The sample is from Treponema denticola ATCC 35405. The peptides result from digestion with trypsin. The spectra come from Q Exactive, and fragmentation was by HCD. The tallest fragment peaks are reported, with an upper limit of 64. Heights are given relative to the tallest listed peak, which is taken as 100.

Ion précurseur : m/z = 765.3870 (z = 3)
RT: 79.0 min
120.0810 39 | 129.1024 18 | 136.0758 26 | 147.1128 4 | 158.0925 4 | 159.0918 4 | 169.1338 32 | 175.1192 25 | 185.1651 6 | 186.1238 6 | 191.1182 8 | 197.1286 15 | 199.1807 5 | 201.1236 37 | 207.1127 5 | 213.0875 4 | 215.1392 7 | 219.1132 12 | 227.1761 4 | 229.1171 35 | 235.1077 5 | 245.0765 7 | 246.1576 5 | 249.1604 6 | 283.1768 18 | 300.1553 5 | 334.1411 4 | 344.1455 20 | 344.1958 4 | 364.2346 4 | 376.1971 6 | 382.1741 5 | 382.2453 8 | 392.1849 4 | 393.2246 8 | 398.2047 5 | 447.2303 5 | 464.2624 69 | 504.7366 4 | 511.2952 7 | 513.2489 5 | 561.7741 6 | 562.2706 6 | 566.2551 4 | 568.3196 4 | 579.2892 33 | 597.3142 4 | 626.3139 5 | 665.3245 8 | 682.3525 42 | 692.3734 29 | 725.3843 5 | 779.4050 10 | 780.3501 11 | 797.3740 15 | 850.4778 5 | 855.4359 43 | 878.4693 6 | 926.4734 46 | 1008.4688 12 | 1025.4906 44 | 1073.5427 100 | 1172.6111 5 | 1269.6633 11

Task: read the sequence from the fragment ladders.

The neutral mass is 2293.139 Da for the 3+ precursor at m/z 765.3870.

Take water plus a proton (19.018) as the start and read the y series from the C-terminus:
y1 175.1192: +156.1014 = R
y2 246.1576: +71.0384 = A
y3 393.2246: +147.0670 = F
y4 464.2624: +71.0378 = A
y5 579.2892: +115.0268 = D
y6 692.3734: +113.0842 = L/I
y7 855.4359: +163.0625 = Y
y8 926.4734: +71.0375 = A
y9 1073.5427: +147.0693 = F
y10 1172.6111: +99.0684 = V
y11 1269.6633: +97.0522 = P
MH+ exceeds the last y ion by 1024.48, corresponding to an unresolved gap

With a proton (1.007) as the starting point, the b ladder from the N-terminus reads:
b2 229.1171: +228.1098 = a gap consistent with D + L/I, or E + V, or M + P
b3 344.1455: +115.0284 = D
b(n) 626.3139: +282.1684 = an unresolved gap
b(n) 725.3843: +99.0704 = V
b(n) 1025.4906: +300.1063 = a gap consistent with H + Y, or N + W

Sequence with mass gaps: <228.1098>D<282.1684>V<300.1063>PVFAYLDAFAR. Each L may be isoleucine.

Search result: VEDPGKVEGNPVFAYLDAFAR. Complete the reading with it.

228.1098: VE, 228.111 by calculation
282.1684: PGK, 282.169 by calculation
300.1063: EGN, 300.107 by calculation
The whole peptide comes to 2293.138 Da, against 2293.139 measured.

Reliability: 99%
Peak labels: imm. F (120.08) | imm. Y (136.08) | y1-NH3 (158.09) | int PV-CO (169.13) | y1 (175.12) | int GK (186.12) | int FA-CO (191.12) | int PV (197.13) | a2 (201.12) | int AY-CO (207.11) | int DP (213.09) | int FA (219.11) | b2 (229.12) | int AY (235.11) | int ED (245.08) | y2 (246.16) | int PGK (283.18) | int LDA (300.16) | int DAF (334.14) | b3 (344.15) | int PVF (344.20) | y3-NH3 (376.20) | int FAY (382.17) | int PGKV (382.25) | int YLD (392.18) | y3 (393.22) | int DPGK (398.20) | y4-NH3 (447.23) | y4 (464.26) | b10-NH3(2+) (504.74) | b10(2+) (513.25) | b11(2+) (561.77) | b11(2+) iso1 (562.27) | y5 (579.29) | b6 (626.31) | y6 (692.37) | b7 (725.38) | y7 (855.44) | y8 (926.47) | b10-NH3 (1008.47) | b10 (1025.49) | y9 (1073.54) | y10 (1172.61) | y11 (1269.66)